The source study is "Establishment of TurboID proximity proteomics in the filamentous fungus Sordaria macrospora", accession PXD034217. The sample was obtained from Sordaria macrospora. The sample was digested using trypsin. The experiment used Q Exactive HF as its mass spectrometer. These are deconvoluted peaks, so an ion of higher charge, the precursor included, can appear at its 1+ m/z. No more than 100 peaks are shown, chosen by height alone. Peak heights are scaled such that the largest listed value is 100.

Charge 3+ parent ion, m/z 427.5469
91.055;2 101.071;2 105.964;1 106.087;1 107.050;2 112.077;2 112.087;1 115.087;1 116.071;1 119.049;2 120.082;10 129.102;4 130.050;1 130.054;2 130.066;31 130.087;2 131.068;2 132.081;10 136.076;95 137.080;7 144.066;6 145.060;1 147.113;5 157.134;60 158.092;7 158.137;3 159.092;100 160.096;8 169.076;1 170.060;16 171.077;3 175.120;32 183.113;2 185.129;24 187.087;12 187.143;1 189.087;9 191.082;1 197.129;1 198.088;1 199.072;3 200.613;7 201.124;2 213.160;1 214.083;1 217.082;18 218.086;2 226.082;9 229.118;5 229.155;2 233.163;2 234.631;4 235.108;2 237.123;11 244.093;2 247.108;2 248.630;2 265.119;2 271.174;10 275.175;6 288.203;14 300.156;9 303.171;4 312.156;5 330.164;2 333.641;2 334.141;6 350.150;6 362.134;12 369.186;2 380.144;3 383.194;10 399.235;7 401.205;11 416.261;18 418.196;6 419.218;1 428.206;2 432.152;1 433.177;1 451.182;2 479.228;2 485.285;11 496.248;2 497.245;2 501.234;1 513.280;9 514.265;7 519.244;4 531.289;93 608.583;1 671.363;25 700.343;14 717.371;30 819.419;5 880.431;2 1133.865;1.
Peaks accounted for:
175.120	y1
288.203	y2
416.261	y3
531.289	y4
717.371	y5
880.431	y6
185.129	b2
300.156	b3
401.205	b4
158.092	y1-NH3
271.174	y2-NH3
399.235	y3-NH3
513.280	y4-H2O
514.265	y4-NH3
700.343	y5-NH3
383.194	b4-H2O
157.134	a2
189.087	internal-DT-CO
199.072	internal-DT-H2O
201.124	internal-LD-CO
217.082	internal-DT
226.082	internal-S(fo)Q-H2O
229.118	internal-LD
237.123	internal-TY-CO
244.093	internal-S(fo)Q
247.108	internal-TY-H2O
265.119	internal-TY
312.156	internal-LDT-H2O
330.164	internal-LDT
350.150	internal-YW
362.134	internal-DTY-H2O
380.144	internal-DTY
101.071	Imm-Q
112.087	Imm-R-NH3
136.076	Imm-Y
159.092	Imm-W
137.080	Imm-Y M+1
158.137	a2 M+1
160.096	Imm-W M+1
218.086	internal-DT M+1
Candidate peptides:
1. ALDTYWS(fo)QLR, 90%
Elemental formula: C58H85N15O18
Theoretical neutral mass: 1279.6197 Da
Protein match: Pyruvate carboxylase (SMACR_05967, A0A8S8ZUM7)
Position in protein: 805-814
Species: Sordaria macrospora
Precursor neutral mass: 1279.619 Da